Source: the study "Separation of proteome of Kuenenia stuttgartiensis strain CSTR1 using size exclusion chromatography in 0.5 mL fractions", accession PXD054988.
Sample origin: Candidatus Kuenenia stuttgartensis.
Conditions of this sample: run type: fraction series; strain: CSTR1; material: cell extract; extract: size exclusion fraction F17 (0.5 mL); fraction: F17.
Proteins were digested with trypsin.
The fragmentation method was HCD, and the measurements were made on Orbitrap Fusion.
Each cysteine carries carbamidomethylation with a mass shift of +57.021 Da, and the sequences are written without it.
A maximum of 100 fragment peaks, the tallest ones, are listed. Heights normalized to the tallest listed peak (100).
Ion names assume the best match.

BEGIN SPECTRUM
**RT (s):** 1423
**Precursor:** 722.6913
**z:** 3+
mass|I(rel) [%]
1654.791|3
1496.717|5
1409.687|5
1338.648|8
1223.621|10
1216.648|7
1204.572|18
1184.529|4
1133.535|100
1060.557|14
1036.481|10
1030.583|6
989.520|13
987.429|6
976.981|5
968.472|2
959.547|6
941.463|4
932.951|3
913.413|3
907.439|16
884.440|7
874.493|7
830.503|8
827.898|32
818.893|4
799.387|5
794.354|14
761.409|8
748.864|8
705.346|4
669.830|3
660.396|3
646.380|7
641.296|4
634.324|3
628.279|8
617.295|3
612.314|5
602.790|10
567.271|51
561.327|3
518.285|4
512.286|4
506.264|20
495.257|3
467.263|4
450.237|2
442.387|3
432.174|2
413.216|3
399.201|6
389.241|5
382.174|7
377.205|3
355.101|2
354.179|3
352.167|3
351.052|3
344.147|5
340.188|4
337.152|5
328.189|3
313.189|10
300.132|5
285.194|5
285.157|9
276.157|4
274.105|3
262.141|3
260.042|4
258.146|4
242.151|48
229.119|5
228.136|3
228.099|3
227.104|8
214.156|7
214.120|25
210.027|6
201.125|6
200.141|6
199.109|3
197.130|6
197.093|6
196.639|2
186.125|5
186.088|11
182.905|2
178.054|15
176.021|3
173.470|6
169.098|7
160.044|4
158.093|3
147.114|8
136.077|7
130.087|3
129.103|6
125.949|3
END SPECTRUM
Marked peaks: 147.114: y1 +K, 276.157: y2 +E, 389.241: y3 +L, 518.285: y4 +E, 646.380: y5 +K, 761.409: y6 +D, 874.493: y7 +I, 989.520: y8 +D, 1060.557: y9 +A, 1223.621: y10 +Y, 612.314: y10(2+), 1338.648: y11 +D, 669.830: y11(2+), 1409.687: y12 +A, 705.346: y12(2+), 1496.717: y13 +S, 748.864: y13(2+), 799.387: y14(2+) +T, 1654.791: y15 +G, 827.898: y15(2+), 884.440: y16(2+) +I, 941.463: y17(2+) +N, 976.981: y18(2+) +A, 214.120: b2 +VN, 285.157: b3 +A, 399.201: b4 +N, 512.286: b5 +I, 129.103: y1-18, 130.087: y1-17, 258.146: y2-18, 818.893: y15-18(2+), 932.951: y17-17(2+), 968.472: y18-17(2+), 197.093: b2-17, 382.174: b4-17, 186.125: a2, 274.105: int SAD, 300.132: int NAN, 344.147: int DID, 413.216: int NANI, 136.077: imm(Y)
Best candidate: VNANIGTSADYADIDKELEK
Match confidence: high
Next best: none found
Mods: none
Calculated mass: 2165.0488 Da
Bonds covered: 18 of 19
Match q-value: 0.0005
Neutral mass: 2165.052 Da